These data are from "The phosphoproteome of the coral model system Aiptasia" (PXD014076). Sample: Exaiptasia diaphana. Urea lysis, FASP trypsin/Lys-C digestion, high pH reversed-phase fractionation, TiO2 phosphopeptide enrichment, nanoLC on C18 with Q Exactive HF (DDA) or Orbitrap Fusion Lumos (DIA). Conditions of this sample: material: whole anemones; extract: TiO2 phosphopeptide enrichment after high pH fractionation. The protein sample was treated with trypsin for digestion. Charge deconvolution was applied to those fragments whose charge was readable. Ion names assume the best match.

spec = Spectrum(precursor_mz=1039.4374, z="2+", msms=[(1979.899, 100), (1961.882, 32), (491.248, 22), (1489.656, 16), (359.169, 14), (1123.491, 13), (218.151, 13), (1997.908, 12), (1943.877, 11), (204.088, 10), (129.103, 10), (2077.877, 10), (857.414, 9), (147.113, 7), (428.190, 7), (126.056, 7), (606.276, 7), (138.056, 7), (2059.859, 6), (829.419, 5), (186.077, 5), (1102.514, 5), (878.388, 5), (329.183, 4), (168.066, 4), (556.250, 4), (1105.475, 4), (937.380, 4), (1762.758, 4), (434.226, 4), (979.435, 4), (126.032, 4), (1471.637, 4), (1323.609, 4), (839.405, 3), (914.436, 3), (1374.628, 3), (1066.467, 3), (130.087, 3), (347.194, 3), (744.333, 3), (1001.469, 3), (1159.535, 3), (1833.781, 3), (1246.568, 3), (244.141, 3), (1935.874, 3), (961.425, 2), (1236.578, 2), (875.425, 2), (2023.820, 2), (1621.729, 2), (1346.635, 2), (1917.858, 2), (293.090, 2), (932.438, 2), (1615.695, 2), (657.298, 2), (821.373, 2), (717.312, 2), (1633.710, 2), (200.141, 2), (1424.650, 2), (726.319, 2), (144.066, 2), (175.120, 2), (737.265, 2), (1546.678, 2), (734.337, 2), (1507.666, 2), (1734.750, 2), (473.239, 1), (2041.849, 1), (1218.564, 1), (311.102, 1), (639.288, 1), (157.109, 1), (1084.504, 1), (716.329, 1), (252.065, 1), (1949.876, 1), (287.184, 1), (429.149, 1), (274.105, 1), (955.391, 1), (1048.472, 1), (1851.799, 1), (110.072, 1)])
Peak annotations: y1 at 147.113 | y2 at 218.151 | y3 at 347.194 | y4 at 434.226 | y5 at 491.248 | y6 at 606.276 | y7 at 734.337 | y8 at 821.373 | y9 at 878.388 | y10 at 979.435 | y11 at 1066.467 | y12 at 1123.491 | y13 at 1236.578 | y14 at 1323.609 | y15 at 1424.650 | b2 at 244.141 | b3 at 359.169 | b8 at 955.391 | y1-H2O at 129.103 | y1-NH3 at 130.087 | y2-H2O at 200.141 | y3-H2O at 329.183 | y5-H2O at 473.239 | y7-H2O at 716.329 | y7-NH3 at 717.312 | y10-H2O at 961.425 | y12-H2O at 1105.475 | y13-H2O at 1218.564 | y17-H3PO4 at 1621.729 | b4-H3PO4 at 428.190 | b5-H3PO4 at 556.250 | b6-H3PO4 at 657.298 | b6-H2O at 737.265 | b7-H3PO4 at 744.333 | b8-H3PO4 at 857.414 | b8-H2O at 937.380 | b9-H3PO4 at 914.436 | b10-H3PO4 at 1001.469 | b11-H3PO4 at 1102.514 | b12-H3PO4 at 1159.535 | b13-H3PO4 at 1246.568 | b14-H3PO4 at 1374.628 | b15-H3PO4 at 1489.656 | b16-H3PO4 at 1546.678 | b17-H3PO4 at 1633.710 | b18-H3PO4 at 1762.758 | b19-H3PO4 at 1833.781 | p at 2077.877 | internal-GSE at 274.105
Top candidate: RSDS[+79.9663]QTSIGSTGSQDGSEAK, high
Chemical formula: C76H129N26O40P; Protein: Dystonin-like (A0A913WYD5); Location: 9212-9231; Neutral mass: 2076.860 Da